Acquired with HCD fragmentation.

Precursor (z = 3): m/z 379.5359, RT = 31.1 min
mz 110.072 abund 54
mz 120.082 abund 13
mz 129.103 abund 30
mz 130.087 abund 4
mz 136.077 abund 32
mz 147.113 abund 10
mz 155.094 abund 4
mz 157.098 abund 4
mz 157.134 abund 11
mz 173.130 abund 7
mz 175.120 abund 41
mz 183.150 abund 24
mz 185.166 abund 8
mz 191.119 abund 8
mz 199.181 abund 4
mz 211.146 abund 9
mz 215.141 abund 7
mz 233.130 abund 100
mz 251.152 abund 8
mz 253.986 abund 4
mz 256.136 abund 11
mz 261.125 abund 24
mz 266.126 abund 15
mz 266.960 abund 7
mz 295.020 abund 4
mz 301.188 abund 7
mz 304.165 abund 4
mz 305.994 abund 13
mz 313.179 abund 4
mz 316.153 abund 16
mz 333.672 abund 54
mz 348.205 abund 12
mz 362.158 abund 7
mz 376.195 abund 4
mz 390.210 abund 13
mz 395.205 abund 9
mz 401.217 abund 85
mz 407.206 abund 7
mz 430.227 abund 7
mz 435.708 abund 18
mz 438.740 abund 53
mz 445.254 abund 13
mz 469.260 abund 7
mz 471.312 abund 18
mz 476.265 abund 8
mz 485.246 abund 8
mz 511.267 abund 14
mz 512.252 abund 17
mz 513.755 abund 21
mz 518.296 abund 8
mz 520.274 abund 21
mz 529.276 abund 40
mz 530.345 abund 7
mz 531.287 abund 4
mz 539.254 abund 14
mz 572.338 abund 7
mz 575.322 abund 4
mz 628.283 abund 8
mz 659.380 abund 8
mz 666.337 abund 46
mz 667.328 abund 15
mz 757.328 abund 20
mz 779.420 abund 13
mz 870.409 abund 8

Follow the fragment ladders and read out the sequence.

The precursor at m/z 379.5359, charge 3+, has a neutral mass of 1135.586 Da.

We read the y series from the C-terminus, starting from water plus a proton (19.018):
y1 175.120: +156.102 = R
y2 304.165: +129.045 = E
y3 401.217: +97.052 = P
y4 529.276: +128.059 = Q
y5 666.337: +137.061 = H
y6 779.420: +113.083 = L/I
Last y ion to whole peptide (MH+): 357.17 = residues not identified by this step

These singly charged ions give only part of the sequence: <gap 357.17>LHQPER. L is written for L/I.

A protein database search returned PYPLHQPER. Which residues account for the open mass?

PYP weighs 357.169, for the gap of 357.17.
The peptide's calculated mass is 1135.577 Da.

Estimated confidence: 0.99
Labelled peaks: 233.130 = a2; 401.217 = y3; 110.072 = Imm-H; 333.672 = y5++; 438.740 = y7++; 666.337 = y5; 175.120 = y1; 529.276 = y4; 136.077 = Imm-Y; 261.125 = b2; 183.150 = PL-CO internal; 520.274 = y8++; 512.252 = y4-NH3; 266.126 = HQ internal; 511.267 = y4-H2O; 779.420 = y6; 390.210 = y6++; 348.205 = PLH internal; 256.136 = y4-H2O++; 211.146 = PL internal; 476.265 = PLHQ internal; 251.152 = LH internal; 430.227 = y7-NH3++; 304.165 = y2